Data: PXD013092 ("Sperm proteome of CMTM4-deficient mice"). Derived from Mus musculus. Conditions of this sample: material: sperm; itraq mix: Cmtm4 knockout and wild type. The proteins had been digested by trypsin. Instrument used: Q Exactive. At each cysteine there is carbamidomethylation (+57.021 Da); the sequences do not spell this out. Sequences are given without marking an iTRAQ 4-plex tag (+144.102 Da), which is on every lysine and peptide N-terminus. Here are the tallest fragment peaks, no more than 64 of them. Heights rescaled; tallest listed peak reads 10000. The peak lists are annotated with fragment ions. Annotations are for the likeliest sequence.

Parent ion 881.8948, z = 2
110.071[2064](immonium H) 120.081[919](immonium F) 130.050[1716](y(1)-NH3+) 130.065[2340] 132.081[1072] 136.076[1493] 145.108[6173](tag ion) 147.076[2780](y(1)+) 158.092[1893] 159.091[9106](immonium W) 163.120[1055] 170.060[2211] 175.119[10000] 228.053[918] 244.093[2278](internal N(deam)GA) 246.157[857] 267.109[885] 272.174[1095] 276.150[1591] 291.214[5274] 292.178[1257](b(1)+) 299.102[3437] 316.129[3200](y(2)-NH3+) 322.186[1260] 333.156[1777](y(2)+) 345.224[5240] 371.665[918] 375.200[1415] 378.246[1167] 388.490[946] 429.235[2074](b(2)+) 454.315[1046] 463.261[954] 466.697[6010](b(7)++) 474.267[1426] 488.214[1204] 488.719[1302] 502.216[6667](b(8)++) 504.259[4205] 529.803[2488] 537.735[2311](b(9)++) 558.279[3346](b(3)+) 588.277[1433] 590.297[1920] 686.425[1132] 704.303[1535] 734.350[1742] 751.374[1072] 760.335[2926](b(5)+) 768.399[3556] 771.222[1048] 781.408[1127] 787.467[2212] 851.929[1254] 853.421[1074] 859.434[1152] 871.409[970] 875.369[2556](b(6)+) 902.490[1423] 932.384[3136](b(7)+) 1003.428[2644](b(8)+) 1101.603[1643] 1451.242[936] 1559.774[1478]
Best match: FHESDN(deam)GAAAGDLWQ - 99%
Elemental formula: C74[13C]3H107N20[15N]O27
Precursor mass error: +1.9 ppm
Explained intensity: 43%
Bonds covered: 10 of 14
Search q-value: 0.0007
From protein: Protein CASP (Cux1, P70403)
Protein's organism: Mus musculus
Precursor neutral mass: 1761.775 Da
Order not fixed by the main ion series: S4-D5, A10-L13